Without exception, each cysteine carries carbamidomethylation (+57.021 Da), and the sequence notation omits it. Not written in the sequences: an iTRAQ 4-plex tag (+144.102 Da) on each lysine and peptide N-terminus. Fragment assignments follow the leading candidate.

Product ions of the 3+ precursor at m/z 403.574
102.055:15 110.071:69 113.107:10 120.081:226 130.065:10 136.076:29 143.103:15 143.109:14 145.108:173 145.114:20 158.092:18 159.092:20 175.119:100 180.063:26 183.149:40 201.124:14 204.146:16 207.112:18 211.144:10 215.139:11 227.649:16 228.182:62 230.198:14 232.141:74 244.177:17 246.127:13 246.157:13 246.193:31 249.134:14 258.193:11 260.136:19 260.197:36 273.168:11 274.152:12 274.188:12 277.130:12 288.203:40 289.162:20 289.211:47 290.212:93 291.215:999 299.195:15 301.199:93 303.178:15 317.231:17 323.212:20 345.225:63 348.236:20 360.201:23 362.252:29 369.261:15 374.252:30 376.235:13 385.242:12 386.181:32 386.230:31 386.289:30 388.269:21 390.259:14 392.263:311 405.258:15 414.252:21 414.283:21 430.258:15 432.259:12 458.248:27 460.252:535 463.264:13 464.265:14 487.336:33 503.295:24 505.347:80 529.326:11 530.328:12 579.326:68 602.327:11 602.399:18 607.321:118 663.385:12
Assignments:
291.215: y_1 +K
392.263: y_2 +T
505.347: y_3 +L
602.399: y_4 +P
232.141: b_1 +S
345.225: b_2 +I
460.252: b_3 +D
607.321: b_4 +F
274.188: y_1-NH3
374.252: y_2-H2O
487.336: y_3-H2O
204.146: a_1
317.231: a_2
432.259: a_3
579.326: a_4
183.149: internal PL-CO
211.144: internal PL
215.139: internal LT
120.081: immonium F
145.108: cleaved tag
Ranking:
- SIDFPLTK, 99%
Mods: only the fixed ones
Matched intensity: 66%
Cleavages seen: 7 of 7
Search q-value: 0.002
From protein: CAAX prenyl protease 1 homolog (Zmpste24, Q80W54)
Position in protein: 244-251
Species: Mus musculus
Neutral mass: 1207.700 Da
Order not fixed by the main ion series: none

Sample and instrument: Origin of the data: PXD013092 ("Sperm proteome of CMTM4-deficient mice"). Sampled organism(s): Mus musculus. Conditions of this sample: material: sperm; itraq mix: Cmtm4 knockout and wild type. Digestion enzyme: trypsin. MS instrument: Q Exactive.